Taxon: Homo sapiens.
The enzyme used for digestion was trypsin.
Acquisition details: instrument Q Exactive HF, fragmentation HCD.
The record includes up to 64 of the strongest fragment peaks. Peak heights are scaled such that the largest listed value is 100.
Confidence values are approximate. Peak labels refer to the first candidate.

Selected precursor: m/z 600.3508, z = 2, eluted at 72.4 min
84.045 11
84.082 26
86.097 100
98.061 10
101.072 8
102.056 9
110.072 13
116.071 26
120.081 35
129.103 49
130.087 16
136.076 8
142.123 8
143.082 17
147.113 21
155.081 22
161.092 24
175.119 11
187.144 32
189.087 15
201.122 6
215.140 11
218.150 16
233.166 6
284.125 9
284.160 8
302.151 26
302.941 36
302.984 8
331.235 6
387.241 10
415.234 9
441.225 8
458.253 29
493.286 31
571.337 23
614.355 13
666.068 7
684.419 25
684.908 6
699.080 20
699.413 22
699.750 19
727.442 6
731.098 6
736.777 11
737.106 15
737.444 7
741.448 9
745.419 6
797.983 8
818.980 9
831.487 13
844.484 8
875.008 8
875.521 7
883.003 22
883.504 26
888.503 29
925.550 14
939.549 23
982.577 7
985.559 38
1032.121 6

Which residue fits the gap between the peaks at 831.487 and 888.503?
The distance between the peaks is 57.016, which fits the residue mass of glycine (G), 57.021.

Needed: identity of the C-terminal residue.
Residue: arginine (R).

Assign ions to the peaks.
175.12 -> y1, 458.25 -> y3, 571.34 -> y4, 684.42 -> y5, 831.49 -> y6, 888.50 -> y7, 985.56 -> y8, 493.29 -> y8^2, 215.14 -> b2, 441.23 -> y3-17, 187.14 -> a2, 302.15 -> internal-PGF, 415.23 -> internal-PGFI, 86.10 -> Imm-L/I, 120.08 -> Imm-F

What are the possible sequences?
1. ITPGFILPWR: confident, 99%

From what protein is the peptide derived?
Histone-lysine N-methyltransferase 2C (KMT2C, Q8NEZ4), residues 155 to 164.

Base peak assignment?
mz=86.097; ion=Imm-L/I; description=the immonium ion of leucine or isoleucine

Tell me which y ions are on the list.
y1, y3, y4, y5, y6, y7 and y8.

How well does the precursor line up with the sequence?
theoretical_mz=600.3504; error=+0.7 ppm.